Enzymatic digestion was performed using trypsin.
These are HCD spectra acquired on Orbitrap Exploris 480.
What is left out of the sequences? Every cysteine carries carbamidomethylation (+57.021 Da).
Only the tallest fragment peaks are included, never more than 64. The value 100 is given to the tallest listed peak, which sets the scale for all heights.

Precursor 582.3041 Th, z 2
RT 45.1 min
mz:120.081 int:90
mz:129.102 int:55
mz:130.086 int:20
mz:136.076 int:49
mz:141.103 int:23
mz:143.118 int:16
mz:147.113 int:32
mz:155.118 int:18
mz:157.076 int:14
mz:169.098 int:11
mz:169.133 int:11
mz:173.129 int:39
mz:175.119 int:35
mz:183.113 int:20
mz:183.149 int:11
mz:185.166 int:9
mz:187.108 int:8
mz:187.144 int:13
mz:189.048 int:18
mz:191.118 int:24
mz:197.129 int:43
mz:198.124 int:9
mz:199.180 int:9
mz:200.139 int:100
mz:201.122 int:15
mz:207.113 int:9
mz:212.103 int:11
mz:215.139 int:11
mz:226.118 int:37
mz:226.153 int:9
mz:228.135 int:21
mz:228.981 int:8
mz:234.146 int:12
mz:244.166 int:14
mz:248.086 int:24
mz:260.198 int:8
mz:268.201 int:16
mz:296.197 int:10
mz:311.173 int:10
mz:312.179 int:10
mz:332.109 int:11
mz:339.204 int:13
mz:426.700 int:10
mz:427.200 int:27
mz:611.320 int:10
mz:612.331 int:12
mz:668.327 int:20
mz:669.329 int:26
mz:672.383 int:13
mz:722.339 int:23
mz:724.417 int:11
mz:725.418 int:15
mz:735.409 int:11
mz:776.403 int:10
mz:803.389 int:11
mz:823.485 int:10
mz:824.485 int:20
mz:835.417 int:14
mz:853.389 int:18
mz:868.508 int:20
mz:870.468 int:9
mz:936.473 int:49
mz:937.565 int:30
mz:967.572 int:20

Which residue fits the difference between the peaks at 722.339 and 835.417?
A residue mass of 113.084, that of leucine or isoleucine (L/I), matches the observed gap of 113.078.

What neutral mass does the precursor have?
It comes to 1162.594 Da, via (m/z − 1.00728) × 2.

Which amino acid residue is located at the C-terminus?
K (lysine).

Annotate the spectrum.
129.102  y1-H2O
130.086  y1-NH3
147.113  y1
200.139  a2
228.135  b2
260.198  y2
311.173  b3-H2O
332.109  internal-SDE
722.339  y6
835.417  y7
936.473  y8

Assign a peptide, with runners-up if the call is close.
NITISDEMIK (confidence 0.99)

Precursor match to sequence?
The expected m/z is 582.3025, making the error +2.8 ppm.